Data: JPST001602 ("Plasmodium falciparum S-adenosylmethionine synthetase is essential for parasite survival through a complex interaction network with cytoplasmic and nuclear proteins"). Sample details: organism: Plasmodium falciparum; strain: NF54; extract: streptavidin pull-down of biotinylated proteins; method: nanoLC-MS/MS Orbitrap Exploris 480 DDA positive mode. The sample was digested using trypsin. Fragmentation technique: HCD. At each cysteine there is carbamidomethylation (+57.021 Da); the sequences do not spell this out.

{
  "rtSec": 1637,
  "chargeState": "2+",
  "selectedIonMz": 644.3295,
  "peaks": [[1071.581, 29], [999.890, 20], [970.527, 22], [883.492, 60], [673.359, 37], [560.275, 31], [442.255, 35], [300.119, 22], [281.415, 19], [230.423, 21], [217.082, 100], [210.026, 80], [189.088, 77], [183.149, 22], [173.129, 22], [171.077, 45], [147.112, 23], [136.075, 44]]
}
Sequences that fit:
* SETSPLISYYK, near certain
Modified residues: none
Formula: C59H90N12O20
Calculated monoisotopic mass: 1286.6394 Da
Matched intensity: 68%
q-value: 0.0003
Measured neutral mass: 1286.644 Da
Fragment annotation: 136.075 imm Y | 147.112 y(1) | 189.088 a(2) | 217.082 b(2) | 300.119 b(3)-H2O | 442.255 y(7)++ | 560.275 y(4) | 673.359 y(5) | 883.492 y(7) | 970.527 y(8) | 1071.581 y(9)